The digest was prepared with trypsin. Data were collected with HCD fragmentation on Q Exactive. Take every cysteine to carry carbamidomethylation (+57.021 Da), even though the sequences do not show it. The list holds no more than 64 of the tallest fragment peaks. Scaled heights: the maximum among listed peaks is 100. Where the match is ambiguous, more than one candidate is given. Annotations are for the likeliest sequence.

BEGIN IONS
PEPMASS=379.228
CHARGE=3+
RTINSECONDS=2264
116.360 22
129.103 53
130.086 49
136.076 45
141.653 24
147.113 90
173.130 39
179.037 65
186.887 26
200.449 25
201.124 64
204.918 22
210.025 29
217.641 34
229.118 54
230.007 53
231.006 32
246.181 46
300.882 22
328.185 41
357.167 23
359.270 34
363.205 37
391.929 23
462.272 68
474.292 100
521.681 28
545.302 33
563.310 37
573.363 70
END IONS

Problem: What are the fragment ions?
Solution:
- y4, 474.292
- y1, 147.113
- y5, 573.363
- b4, 462.272
- internal VT, 201.124
- internal DL, 229.118
- y1-H2O, 129.103
- y1-NH3, 130.086
- y2, 246.181
- imm Y, 136.076
- internal VDL, 328.185
- internal VT-CO, 173.130
- b3, 363.205
- b5, 563.310
- y3, 359.270
- b5-H2O, 545.302

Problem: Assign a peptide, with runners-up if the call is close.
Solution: KAYVTVDLVK
Match probability: 99%

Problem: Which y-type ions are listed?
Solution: y1, y2, y3, y4 and y5.

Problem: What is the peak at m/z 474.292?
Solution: m/z 474.292 represents y4, namely the last 4 residues (DLVK), charge 1+.

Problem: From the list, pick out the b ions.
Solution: b3, b4 and b5.

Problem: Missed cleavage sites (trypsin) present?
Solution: Missed cleavage count: 1; located after K1.